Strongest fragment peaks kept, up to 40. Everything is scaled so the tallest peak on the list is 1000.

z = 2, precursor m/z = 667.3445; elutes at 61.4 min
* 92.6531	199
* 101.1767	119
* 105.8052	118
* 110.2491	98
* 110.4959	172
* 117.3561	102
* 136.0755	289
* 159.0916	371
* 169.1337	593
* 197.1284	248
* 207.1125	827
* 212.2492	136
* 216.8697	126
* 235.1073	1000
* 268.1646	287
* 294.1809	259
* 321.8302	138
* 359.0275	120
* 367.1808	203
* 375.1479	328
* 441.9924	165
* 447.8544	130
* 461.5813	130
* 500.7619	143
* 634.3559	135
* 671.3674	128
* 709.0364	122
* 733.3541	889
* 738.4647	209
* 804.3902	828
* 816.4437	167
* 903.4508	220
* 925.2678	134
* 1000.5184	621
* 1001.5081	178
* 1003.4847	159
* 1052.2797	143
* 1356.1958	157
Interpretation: AYVPVAPIC[+57.0215]TDK
Match confidence: high
Competing matches: none in contention
Modifications: carbamidomethylation on C9
Chemical formula: C60H96N14O18S
Precursor mass error: -0.2 ppm
Source protein: Putative protein-lysine deacylase ABHD14B (ABHD14B, A0A671W9Q2)
Location: 131-142
Neutral mass: 1332.674 Da
Order not shown by the fragments: A1-Y2, P7-K12
Ion assignments:
136.0755: immonium Y
169.1337: internal-VP-CO
197.1284: internal-VP
207.1125: a_2
235.1073: b_2
268.1646: internal-PVA
367.1808: y_6++
500.7619: y_9++
733.3541: y_6
804.3902: y_7
903.4508: y_8
1000.5184: y_9

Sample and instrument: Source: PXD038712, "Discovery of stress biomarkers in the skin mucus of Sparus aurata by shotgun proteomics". This sample is of Sparus aurata origin. Recorded for this sample: material: skin mucus; treatment: hypoxia. Enzyme: trypsin. Analysis was carried out on Q Exactive.